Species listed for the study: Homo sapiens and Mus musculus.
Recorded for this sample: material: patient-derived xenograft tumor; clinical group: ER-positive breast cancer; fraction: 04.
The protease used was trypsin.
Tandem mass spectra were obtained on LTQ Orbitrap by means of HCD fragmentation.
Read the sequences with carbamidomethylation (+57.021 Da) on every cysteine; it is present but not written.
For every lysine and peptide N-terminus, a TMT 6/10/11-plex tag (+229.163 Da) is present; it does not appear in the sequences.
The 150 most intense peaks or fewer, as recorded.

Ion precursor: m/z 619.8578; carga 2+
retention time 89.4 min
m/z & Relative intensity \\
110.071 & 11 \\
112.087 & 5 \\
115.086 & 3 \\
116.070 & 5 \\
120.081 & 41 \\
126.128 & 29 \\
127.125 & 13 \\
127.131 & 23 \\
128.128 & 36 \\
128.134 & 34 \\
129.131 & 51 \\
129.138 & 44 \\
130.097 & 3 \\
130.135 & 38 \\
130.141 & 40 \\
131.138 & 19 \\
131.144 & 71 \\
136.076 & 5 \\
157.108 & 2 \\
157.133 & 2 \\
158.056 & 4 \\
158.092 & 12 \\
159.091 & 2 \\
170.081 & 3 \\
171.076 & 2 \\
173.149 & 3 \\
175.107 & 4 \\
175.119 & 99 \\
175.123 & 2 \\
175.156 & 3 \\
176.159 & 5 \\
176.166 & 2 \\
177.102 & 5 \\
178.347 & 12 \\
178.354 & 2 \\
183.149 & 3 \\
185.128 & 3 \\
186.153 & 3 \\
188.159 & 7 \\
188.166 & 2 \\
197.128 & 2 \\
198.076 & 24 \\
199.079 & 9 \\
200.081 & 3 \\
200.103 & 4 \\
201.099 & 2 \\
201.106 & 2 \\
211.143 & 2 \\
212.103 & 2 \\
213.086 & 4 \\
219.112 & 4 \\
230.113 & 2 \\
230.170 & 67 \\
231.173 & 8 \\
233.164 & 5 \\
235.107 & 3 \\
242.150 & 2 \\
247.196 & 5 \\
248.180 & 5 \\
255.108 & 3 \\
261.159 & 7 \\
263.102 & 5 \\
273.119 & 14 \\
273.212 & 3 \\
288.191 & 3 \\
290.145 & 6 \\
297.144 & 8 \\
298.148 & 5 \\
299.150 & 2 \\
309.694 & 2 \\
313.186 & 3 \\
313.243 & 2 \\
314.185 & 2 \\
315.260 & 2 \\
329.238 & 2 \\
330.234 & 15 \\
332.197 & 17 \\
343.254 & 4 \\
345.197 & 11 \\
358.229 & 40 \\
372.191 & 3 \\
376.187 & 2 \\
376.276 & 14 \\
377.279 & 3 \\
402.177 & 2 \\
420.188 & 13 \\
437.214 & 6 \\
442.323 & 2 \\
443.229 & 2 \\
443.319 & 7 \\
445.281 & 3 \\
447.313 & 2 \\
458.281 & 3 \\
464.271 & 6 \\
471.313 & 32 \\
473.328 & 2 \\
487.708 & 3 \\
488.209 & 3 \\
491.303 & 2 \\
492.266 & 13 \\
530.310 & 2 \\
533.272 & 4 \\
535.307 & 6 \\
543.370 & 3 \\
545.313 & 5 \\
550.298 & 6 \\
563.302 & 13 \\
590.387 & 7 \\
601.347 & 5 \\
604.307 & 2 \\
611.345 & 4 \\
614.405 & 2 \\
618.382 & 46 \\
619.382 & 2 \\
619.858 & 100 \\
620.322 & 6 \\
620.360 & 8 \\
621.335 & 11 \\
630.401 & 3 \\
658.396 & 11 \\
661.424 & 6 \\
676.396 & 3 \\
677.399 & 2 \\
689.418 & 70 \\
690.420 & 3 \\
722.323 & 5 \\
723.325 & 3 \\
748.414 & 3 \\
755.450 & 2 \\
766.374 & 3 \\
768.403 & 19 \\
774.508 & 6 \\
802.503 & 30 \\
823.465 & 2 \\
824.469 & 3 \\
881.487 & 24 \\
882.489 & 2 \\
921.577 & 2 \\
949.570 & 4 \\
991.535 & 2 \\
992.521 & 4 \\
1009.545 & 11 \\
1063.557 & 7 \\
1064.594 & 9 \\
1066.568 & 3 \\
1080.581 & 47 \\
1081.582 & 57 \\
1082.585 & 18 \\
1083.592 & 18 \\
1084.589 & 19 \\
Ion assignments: 112.09 -> R-NH3 immonium, 120.08 -> F immonium, 126.13 -> reporter, 127.13 -> reporter, 127.13 -> reporter, 128.13 -> reporter, 128.13 -> reporter, 129.13 -> reporter, 129.14 -> reporter, 130.14 -> reporter, 130.14 -> reporter, 131.14 -> reporter, 131.14 -> reporter, 157.11 -> y1-H2O, 157.13 -> int. AL-CO, 158.09 -> y1-NH3, 175.12 -> y1, 185.13 -> int. AL, 219.11 -> int. FA, 230.17 -> cleaved tag, 231.17 -> cleaved tag isotope, 233.16 -> int. LF-CO, 235.11 -> int. FD-CO, 261.16 -> int. LF, 263.10 -> int. FD, 273.12 -> y2-NH3, 290.15 -> y2, 330.23 -> a1, 332.20 -> int. LFA, 358.23 -> b1, 376.19 -> int. LFD, 420.19 -> y3-NH3, 437.21 -> y3, 443.32 -> a2, 445.28 -> int. LFAL, 471.31 -> b2, 533.27 -> y4-NH3, 550.30 -> y4, 590.39 -> a3, 604.31 -> y5-NH3, 611.35 -> precursor-NH3^2+, 619.86 -> precursor^2+, 620.36 -> precursor^2+ isotope, 661.42 -> a4, 689.42 -> b4, 690.42 -> b4 isotope, 768.40 -> y6, 774.51 -> a5, 802.50 -> b5, 881.49 -> y7, 882.49 -> y7 isotope, 921.58 -> a6, 949.57 -> b6, 1064.59 -> b7
Likeliest peptide: QLFALFDR
Match confidence: near certain
Molecular formula: C56[13C]4H92N13[15N]O14
Monoisotopic mass: 1237.7022 Da
Share of listed intensity explained: 65%